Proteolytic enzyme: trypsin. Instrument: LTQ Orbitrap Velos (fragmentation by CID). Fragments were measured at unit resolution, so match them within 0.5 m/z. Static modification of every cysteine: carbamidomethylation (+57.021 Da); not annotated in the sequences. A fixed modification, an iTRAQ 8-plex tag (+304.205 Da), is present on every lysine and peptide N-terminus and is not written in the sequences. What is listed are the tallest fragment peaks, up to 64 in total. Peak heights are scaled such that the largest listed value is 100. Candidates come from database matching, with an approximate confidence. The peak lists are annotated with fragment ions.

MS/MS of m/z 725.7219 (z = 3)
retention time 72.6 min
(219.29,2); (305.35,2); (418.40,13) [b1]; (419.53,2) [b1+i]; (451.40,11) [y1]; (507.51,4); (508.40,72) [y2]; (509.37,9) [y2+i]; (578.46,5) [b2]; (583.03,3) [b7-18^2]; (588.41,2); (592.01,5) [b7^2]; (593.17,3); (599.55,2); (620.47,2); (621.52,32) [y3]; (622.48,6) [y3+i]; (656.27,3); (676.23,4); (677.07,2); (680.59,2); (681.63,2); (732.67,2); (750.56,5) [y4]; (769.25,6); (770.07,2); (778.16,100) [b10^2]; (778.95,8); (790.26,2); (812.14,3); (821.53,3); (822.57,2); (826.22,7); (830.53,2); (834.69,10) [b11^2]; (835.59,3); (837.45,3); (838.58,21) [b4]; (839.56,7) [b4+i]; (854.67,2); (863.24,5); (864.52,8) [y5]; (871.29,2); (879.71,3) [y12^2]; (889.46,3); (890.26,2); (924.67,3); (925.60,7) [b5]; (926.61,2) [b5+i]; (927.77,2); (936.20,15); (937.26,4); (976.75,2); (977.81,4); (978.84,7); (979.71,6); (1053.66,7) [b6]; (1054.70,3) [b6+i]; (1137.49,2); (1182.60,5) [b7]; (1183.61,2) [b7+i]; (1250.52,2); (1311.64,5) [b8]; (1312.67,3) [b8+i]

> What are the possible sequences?
ICFLSQEENELGK (prob. 0.99)